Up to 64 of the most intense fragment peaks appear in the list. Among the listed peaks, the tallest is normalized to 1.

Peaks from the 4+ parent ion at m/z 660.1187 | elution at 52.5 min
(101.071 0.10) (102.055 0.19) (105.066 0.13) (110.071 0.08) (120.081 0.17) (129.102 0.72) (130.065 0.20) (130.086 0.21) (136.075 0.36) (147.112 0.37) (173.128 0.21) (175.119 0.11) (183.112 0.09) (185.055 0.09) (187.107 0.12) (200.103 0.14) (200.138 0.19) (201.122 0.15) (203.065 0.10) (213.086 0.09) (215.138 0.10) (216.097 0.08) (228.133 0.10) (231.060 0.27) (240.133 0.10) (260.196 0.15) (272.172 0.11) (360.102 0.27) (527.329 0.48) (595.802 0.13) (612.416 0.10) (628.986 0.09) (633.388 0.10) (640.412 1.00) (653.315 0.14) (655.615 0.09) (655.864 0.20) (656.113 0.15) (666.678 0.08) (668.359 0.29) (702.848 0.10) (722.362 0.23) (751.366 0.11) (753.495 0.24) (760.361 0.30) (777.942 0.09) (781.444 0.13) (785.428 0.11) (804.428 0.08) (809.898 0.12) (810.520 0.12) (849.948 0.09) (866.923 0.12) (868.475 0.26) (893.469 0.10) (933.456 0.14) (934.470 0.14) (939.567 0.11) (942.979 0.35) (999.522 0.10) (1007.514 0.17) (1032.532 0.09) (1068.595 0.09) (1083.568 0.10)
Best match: RLVSALIGEEKETKSQSLSYASLK
Estimated probability: 99%
Modified residues: none; Formula: C115H197N31O39; Monoisotopic mass: 2636.4385 Da; Source protein: A-kinase anchor protein 4 (AKAP4, Q5JQC9); Measured neutral mass: 2636.446 Da
Explained peaks:
imm Q 101.07
imm E 102.06
y1-H2O+ 129.10
y1-NH3+ 130.09
imm Y 136.08
y1+ 147.11
internal-VS 187.11
y4-NH3++ 201.12
internal-SQ 216.10
y2+ 260.20
b5+ 527.33
a6+ 612.42
y17+++ 628.99
b6+ 640.41
precursor-H2O++++ 655.62
precursor-NH3++++ 655.86
precursor-NH3++++ isotope 656.11
y18+++ 666.68
y6+ 668.36
b7+ 753.50
b14++ 777.94
y7+ 781.44
y14++ 785.43
b8+ 810.52
y15++ 849.95
y8+ 868.48
y17-NH3++ 934.47
b9+ 939.57
y17++ 942.98
y18++ 999.52
b10+ 1068.60
y10+ 1083.57

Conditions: The sample derives from Homo sapiens. The sample: material: ejaculated spermatozoa. Digestion: trypsin. Note that fragmentation was by HCD.